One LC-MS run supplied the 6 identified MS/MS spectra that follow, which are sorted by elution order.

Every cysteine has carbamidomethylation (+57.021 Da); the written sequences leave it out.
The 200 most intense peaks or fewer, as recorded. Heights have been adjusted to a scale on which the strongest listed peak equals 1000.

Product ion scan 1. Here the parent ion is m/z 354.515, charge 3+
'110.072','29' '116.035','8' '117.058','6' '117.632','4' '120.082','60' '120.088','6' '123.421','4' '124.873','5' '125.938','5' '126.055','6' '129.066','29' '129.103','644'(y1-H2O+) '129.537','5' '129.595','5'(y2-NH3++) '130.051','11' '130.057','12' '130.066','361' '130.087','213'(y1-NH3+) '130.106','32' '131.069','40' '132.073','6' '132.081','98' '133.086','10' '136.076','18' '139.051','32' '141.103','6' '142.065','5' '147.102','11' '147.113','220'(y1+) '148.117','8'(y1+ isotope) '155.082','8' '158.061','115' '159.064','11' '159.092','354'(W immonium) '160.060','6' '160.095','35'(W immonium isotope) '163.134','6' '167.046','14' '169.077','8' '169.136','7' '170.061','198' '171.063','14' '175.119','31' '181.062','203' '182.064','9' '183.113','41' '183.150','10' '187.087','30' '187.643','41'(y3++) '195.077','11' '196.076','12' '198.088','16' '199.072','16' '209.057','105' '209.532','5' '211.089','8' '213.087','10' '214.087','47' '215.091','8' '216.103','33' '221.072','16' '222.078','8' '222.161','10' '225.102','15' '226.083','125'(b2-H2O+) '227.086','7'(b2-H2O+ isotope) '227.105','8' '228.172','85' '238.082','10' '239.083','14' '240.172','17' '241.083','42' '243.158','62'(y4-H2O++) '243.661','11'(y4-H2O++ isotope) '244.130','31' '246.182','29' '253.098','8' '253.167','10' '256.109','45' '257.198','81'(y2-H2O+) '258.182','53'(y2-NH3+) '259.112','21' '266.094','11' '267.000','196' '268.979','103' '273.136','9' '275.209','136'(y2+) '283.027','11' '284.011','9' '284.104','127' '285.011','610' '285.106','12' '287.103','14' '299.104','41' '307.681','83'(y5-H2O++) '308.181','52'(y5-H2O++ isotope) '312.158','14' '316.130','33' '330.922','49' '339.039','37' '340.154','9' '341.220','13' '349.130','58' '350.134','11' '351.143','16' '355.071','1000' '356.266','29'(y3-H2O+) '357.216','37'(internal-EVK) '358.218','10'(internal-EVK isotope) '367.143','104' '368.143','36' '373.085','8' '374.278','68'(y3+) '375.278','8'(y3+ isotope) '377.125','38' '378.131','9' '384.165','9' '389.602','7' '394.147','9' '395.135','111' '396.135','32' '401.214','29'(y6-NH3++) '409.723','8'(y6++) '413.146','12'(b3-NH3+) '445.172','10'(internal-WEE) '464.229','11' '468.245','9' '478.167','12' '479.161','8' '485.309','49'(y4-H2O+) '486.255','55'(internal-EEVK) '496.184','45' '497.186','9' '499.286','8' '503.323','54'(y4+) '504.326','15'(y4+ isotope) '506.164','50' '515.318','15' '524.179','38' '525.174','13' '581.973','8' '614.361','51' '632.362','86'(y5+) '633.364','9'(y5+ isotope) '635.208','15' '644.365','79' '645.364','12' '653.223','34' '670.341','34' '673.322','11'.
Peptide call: ENWEEVKK, 99%
Modifications: none
Protein: Retinoid isomerohydrolase (RPE65, Q16518)
Species: Homo sapiens

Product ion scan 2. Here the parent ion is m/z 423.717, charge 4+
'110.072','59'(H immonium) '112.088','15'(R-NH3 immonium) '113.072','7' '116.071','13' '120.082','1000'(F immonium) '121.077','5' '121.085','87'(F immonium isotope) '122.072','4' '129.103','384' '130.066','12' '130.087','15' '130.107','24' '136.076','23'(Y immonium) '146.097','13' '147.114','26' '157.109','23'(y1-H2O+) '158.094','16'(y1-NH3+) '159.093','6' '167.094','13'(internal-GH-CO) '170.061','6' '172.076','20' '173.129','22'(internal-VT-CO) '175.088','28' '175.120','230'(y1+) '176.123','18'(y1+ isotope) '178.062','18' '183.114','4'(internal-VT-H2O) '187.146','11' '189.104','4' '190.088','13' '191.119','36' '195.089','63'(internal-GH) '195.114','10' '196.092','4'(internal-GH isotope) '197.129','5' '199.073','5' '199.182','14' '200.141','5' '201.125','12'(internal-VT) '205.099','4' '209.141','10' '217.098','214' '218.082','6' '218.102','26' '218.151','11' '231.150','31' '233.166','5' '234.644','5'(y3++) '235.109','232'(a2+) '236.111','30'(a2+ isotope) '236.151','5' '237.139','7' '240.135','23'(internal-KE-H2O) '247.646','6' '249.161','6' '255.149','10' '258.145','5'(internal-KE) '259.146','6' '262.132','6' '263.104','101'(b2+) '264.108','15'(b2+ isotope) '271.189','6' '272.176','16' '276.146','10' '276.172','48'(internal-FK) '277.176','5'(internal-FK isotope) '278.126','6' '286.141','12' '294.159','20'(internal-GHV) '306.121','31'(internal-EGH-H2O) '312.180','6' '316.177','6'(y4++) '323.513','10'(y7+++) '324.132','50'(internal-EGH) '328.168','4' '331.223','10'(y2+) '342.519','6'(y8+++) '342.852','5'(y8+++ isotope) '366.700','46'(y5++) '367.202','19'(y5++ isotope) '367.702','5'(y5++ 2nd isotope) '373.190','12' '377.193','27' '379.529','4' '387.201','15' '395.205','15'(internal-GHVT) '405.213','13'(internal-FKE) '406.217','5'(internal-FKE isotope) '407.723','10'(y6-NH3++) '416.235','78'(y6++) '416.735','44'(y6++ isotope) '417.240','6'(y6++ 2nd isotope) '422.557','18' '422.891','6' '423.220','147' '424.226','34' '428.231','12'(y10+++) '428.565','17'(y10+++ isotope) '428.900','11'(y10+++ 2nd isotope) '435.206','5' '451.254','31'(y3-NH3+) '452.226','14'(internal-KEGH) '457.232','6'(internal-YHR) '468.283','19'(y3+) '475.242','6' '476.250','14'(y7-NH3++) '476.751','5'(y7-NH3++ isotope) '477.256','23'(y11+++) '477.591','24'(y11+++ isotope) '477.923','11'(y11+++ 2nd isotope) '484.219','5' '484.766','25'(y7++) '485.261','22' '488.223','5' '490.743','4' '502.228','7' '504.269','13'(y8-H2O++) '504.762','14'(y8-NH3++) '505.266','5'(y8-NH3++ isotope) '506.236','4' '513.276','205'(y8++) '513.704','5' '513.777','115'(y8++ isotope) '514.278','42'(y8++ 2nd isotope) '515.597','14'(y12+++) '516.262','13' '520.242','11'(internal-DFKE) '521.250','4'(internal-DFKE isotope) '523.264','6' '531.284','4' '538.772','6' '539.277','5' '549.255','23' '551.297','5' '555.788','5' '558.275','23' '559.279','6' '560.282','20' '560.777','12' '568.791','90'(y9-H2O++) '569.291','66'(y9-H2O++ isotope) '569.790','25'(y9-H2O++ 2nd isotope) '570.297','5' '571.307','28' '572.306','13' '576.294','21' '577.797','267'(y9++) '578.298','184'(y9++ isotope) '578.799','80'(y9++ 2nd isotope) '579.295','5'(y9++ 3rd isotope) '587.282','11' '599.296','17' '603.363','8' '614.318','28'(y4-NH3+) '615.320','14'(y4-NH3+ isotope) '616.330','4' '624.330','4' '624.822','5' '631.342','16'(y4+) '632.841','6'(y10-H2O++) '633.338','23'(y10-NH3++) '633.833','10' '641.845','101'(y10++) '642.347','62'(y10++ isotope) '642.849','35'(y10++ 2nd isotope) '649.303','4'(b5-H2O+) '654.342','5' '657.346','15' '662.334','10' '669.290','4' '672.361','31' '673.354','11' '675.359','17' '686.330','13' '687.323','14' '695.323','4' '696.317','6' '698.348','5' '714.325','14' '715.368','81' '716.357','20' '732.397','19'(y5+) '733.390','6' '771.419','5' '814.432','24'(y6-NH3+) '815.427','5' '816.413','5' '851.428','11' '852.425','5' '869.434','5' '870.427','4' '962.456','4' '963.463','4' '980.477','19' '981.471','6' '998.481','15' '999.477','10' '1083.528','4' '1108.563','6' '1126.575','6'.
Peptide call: FDFKEGHVTYHRR, 99%
Modifications: none
Protein: Retinoid isomerohydrolase (RPE65, Q16518)
Species: Homo sapiens

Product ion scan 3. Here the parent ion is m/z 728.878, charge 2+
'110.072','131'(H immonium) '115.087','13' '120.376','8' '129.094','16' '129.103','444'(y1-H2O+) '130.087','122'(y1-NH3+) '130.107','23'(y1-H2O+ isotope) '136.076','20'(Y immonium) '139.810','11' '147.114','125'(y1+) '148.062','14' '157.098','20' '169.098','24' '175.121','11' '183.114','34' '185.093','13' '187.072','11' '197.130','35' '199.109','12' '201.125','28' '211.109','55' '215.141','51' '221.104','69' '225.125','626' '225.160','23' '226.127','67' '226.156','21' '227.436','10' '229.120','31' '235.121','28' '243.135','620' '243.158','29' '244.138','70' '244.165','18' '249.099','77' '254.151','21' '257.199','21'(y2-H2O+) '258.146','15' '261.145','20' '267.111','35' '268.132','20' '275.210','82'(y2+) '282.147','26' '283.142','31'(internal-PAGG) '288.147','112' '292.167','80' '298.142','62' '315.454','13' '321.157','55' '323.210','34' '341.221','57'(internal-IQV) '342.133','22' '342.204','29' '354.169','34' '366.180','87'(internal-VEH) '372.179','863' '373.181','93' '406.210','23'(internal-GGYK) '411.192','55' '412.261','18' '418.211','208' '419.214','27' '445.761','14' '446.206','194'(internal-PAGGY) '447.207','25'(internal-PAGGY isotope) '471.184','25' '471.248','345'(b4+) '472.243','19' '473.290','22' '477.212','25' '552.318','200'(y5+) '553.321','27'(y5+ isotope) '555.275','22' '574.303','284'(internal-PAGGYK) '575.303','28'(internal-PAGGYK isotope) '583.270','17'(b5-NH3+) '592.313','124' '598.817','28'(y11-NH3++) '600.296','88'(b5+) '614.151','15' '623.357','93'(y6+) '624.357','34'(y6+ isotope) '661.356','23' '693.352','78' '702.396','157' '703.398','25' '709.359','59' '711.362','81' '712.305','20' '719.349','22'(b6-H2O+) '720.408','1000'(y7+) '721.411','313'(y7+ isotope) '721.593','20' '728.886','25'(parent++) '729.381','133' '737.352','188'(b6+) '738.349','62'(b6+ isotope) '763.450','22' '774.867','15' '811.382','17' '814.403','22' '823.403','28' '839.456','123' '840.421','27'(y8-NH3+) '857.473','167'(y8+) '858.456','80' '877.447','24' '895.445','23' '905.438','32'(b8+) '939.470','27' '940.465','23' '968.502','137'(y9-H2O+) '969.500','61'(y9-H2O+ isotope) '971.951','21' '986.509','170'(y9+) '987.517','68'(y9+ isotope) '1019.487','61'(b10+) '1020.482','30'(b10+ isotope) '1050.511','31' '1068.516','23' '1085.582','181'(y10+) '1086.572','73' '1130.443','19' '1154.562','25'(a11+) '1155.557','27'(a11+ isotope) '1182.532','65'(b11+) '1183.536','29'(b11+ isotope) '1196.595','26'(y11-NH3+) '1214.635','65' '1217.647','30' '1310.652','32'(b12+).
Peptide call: [+43.0058]-SIQVEHPAGGYKK, 90%
Modifications: carbamylation on the N-terminus
Protein: Retinoid isomerohydrolase (RPE65, Q16518)
Species: Homo sapiens

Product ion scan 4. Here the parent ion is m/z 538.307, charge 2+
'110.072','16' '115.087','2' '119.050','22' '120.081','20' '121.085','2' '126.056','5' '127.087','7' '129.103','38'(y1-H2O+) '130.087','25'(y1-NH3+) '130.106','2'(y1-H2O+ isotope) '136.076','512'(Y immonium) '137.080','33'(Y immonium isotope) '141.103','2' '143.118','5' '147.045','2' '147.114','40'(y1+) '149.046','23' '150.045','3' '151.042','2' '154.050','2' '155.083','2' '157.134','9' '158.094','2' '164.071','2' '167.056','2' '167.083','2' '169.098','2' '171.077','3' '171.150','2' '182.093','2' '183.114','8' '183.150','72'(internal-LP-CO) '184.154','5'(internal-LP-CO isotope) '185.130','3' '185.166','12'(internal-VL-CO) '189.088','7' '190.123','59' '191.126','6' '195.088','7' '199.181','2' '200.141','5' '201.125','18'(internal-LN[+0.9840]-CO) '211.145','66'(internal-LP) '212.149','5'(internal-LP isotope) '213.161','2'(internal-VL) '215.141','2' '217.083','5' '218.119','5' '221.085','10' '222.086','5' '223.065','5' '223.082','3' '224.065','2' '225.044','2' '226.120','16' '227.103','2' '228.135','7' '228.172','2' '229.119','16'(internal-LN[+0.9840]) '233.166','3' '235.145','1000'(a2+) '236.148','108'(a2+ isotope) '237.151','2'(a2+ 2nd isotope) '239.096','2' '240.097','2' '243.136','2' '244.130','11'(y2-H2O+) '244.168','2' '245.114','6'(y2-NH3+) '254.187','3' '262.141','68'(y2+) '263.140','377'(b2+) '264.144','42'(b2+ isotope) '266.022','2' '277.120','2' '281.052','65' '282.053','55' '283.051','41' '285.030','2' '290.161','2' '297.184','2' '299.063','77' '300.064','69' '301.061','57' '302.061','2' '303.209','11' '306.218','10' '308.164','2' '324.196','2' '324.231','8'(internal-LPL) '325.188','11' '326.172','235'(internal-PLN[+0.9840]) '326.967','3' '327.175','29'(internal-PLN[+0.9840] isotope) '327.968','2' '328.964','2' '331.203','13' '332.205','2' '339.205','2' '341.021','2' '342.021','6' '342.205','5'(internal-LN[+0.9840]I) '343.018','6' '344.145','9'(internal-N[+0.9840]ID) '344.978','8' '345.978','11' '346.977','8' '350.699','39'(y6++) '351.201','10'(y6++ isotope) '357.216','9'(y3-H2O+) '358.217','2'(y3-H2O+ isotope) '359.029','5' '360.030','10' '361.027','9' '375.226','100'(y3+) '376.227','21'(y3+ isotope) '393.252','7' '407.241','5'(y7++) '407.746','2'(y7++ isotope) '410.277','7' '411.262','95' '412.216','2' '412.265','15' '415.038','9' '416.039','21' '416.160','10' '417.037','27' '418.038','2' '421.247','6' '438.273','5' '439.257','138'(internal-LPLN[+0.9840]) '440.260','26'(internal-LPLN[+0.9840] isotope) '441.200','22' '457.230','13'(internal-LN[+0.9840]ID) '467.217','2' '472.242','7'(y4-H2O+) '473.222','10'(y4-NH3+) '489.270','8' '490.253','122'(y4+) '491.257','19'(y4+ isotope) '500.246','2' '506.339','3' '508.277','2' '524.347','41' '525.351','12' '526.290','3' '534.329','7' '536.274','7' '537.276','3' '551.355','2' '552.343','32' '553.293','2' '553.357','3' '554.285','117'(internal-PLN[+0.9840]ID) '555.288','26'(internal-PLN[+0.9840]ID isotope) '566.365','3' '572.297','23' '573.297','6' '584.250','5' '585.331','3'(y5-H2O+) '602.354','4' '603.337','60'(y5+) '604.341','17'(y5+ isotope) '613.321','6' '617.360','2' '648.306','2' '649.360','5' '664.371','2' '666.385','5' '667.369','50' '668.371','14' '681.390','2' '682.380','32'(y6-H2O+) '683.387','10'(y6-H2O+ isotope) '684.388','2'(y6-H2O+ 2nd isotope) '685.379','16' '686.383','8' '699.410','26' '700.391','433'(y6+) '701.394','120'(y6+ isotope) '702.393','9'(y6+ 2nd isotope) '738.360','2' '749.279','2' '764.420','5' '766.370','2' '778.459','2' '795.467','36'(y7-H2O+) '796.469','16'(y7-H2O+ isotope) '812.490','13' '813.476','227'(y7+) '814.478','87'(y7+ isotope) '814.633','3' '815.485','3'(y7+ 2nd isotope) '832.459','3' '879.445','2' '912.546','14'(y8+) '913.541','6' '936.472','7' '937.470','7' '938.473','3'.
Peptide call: YVLPLN[+0.9840]IDK, 99%
Modifications: deamidation on N6
Protein: Retinoid isomerohydrolase (RPE65, Q16518)
Species: Homo sapiens

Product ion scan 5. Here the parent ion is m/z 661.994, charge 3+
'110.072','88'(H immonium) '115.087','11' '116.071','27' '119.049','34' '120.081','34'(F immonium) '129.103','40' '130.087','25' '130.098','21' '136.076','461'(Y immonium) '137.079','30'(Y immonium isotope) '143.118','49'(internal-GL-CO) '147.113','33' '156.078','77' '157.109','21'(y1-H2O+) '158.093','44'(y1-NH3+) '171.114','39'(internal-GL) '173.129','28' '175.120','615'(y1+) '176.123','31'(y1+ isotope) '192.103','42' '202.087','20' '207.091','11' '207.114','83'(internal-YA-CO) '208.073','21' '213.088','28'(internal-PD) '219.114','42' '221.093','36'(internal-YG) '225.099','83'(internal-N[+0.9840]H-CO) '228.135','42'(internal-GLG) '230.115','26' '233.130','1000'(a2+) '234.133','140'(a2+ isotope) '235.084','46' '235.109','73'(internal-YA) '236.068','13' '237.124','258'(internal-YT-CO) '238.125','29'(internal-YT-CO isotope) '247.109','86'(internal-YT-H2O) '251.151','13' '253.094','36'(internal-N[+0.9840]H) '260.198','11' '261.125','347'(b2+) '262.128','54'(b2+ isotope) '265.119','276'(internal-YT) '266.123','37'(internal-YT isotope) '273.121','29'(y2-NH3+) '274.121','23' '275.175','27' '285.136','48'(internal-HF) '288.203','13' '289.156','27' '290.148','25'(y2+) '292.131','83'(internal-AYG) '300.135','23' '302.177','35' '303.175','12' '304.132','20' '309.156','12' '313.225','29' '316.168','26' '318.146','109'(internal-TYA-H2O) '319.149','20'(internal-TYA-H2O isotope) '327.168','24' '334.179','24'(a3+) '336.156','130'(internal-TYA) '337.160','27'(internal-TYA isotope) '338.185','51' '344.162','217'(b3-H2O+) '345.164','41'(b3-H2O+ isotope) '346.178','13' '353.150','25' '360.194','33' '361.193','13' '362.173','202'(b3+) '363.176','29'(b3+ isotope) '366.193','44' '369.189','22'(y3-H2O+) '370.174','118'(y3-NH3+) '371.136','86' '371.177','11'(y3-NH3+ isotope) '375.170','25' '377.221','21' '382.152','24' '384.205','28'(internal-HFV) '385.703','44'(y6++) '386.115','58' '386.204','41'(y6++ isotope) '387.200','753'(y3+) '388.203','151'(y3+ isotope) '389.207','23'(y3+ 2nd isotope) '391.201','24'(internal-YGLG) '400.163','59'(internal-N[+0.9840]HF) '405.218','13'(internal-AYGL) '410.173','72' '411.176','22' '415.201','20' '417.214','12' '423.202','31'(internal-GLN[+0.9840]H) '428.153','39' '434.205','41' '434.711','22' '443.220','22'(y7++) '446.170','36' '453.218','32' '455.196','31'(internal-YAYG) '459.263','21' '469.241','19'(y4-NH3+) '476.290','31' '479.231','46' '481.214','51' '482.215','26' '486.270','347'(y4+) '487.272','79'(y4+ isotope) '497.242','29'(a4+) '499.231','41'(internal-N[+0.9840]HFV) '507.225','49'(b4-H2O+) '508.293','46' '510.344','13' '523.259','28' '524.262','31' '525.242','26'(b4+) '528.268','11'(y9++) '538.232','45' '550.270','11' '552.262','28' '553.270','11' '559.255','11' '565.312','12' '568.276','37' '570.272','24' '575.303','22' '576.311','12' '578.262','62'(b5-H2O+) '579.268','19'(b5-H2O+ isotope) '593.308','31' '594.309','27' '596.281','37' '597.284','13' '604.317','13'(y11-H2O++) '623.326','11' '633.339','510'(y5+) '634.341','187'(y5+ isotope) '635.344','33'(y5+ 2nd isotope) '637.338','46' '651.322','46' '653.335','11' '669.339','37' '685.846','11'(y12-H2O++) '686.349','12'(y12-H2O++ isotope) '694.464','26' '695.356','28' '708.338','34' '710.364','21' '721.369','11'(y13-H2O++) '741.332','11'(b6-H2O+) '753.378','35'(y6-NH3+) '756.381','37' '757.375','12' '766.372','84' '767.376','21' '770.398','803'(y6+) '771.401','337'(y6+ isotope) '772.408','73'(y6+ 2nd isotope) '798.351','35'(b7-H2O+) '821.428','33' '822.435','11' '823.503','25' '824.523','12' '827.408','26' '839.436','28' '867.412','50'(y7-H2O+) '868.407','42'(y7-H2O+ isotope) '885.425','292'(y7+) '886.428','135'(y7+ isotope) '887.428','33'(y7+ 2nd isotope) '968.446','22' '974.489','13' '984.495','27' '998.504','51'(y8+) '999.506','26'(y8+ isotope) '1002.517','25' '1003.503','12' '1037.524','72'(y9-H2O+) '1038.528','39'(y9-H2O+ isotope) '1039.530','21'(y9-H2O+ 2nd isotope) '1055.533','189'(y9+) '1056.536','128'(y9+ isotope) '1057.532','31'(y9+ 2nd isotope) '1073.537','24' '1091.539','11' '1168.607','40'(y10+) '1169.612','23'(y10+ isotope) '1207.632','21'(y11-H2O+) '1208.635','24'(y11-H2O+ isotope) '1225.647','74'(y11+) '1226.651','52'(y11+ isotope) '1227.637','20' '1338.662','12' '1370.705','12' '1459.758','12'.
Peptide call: PYTYAYGLGLN[+0.9840]HFVPDR, 99%
Modifications: deamidation on N11
Protein: Retinoid isomerohydrolase (RPE65, Q16518)
Species: Homo sapiens

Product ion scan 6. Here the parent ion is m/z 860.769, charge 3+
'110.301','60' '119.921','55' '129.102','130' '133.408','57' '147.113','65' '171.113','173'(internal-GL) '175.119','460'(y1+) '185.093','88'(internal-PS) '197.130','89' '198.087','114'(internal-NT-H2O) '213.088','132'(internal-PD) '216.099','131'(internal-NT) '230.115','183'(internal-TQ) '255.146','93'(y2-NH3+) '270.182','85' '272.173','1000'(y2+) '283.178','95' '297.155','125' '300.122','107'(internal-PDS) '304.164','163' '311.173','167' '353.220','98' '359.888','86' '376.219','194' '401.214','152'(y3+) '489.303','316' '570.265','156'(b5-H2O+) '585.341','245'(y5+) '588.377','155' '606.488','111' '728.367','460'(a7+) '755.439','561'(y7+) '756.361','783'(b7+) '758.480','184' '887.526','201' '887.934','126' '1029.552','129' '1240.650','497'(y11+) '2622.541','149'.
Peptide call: RESNTPAPSTQGLPDSWGIIAEPR selected as M+1, 90%
Modifications: none
Protein: Insulin receptor substrate 4 (IRS4, O14654)
Species: Homo sapiens

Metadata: The sample derives from Homo sapiens. Protease: trypsin. Fragmented by HCD.